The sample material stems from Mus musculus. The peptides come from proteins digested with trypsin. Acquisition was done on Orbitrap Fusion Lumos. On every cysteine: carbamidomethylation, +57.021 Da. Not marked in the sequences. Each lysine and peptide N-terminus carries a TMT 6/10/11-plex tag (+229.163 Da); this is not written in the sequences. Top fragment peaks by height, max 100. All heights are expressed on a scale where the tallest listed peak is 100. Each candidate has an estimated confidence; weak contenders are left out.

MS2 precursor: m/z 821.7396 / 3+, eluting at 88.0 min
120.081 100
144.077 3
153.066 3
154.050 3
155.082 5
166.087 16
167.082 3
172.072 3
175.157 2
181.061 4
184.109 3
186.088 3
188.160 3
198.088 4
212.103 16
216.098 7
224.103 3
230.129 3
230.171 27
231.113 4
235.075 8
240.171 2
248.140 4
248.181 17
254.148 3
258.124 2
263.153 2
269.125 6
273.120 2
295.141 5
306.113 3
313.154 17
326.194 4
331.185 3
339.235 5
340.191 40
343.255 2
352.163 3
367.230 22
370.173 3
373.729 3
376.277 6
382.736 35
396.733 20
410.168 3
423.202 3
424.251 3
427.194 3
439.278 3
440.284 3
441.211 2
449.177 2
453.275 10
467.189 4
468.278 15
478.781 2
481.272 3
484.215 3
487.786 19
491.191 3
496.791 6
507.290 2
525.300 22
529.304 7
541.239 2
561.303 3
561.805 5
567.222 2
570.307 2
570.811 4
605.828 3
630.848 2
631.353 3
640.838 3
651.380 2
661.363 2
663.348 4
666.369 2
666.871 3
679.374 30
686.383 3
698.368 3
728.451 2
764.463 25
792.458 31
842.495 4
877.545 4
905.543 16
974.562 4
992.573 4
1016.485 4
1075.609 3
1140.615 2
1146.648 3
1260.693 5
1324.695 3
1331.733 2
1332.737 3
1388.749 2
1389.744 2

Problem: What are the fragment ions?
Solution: 166.087 -> y_1 +F | 313.154 -> y_2 +F | 441.211 -> y_3 +Q | 367.230 -> b_1 +H | 468.278 -> b_2 +T | 525.300 -> b_3 +G | 263.153 -> b_3++ | 679.374 -> b_5 +PG | 340.191 -> b_5++ | 792.458 -> b_6 +I | 396.733 -> b_6++ | 905.543 -> b_7 +L | 453.275 -> b_7++ | 992.573 -> b_8 +S | 496.791 -> b_8++ | 570.307 -> b_9++ +M(+15.99) | 605.828 -> b_10++ +A | 1324.695 -> b_11 +N | 698.368 -> b_12++ +A | 423.202 -> y_3-H2O | 507.290 -> b_3-H2O | 254.148 -> b_3-H2O++ | 661.363 -> b_5-H2O | 331.185 -> b_5-H2O++ | 974.562 -> b_8-H2O | 487.786 -> b_8-H2O++ | 1075.609 -> b_9-CH4SO | 561.303 -> b_9-H2O++ | 1146.648 -> b_10-CH4SO | 1260.693 -> b_11-CH4SO | 1331.733 -> b_12-CH4SO | 1388.749 -> b_13-CH4SO | 339.235 -> a_1 | 440.284 -> a_2 | 651.380 -> a_5 | 764.463 -> a_6 | 877.545 -> a_7 | 144.077 -> internal NG-CO | 155.082 -> internal GP | 172.072 -> internal NG | 184.109 -> internal PN-CO | 186.088 -> internal AN | 198.088 -> internal NT-H2O | 212.103 -> internal PN | 216.098 -> internal NT | 235.075 -> internal SM(+15.99) | 269.125 -> internal GPN | 273.120 -> internal TNG | 306.113 -> internal SM(+15.99)A | 370.173 -> internal GPNT | 427.194 -> internal PNTN | 484.215 -> internal PNTNG | 120.081 -> imm F | 230.171 -> intact tag | 1332.737 -> b_12-CH4SO isotope | 1389.744 -> b_13-CH4SO isotope

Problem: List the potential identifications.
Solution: HTGPGILSM(+15.99)ANAGPNTNGSQFF (very high, 99%)

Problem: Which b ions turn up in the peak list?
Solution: b1, b2, b3, b5, b6, b7, b8, b9, b10, b11 and b12.

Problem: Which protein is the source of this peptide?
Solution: Peptidyl-prolyl cis-trans isomerase A (Ppia, P17742), residues 92 to 113.

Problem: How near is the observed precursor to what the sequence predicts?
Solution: Theoretical m/z 821.7357; mass error +4.8 ppm.

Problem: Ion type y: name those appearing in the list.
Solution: y1, y2 and y3.